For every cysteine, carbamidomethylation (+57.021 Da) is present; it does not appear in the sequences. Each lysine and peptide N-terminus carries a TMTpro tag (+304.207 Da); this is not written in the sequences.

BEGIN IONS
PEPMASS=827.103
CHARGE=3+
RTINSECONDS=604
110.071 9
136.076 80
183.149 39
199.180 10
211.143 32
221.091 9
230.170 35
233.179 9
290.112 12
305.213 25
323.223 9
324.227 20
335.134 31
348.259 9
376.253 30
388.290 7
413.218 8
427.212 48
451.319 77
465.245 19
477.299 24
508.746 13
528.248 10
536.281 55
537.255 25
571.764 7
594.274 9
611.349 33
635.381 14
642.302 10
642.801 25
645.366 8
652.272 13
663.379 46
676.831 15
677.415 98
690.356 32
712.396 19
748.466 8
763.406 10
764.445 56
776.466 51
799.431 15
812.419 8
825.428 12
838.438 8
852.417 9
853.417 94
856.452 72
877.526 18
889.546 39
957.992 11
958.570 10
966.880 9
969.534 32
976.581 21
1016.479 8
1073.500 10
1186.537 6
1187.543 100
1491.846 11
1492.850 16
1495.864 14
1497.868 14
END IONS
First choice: CAPGYYGNPLLIGSTCK
Estimated probability: 0.99
Other contenders: none in contention
Modified residues: only the fixed ones
Molecular formula: C98[13C]14H177N23[15N]4O31S2
Protein match: Laminin subunit alpha-4 (LAMA4, Q16363)
Species: Homo sapiens
Neutral mass: 2478.287 Da
Order not fixed by the main ion series: P3-G4, P9-L11
Ion assignments: {"y1": 451.319, "y2": 611.349, "y3": 712.396, "y4": 799.431, "y5": 856.452, "y6": 969.534, "b1": 465.245, "b2": 536.281, "b4": 690.356, "b5": 853.417, "b6": 1016.479, "b7": 1073.500, "b8": 1187.543, "y5-18": 838.438, "a5": 825.428, "int(PL-28)": 183.149, "int(PL)": 211.143, "int(GY)": 221.091, "int(PLL)": 324.227, "int(YGN)": 335.134, "int(PGYYGN)": 652.272, "Imm-Y": 136.076, "intact tag": 305.213}

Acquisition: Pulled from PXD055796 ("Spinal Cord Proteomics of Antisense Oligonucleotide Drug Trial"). The sample is from Homo sapiens. Experimental condition: run type: fraction series; material: spinal cord tissue; extract: high-pH reversed-phase peptide fraction; fraction: 24. The protein sample was treated with trypsin for digestion. How were the spectra acquired? On Orbitrap Astral, using HCD.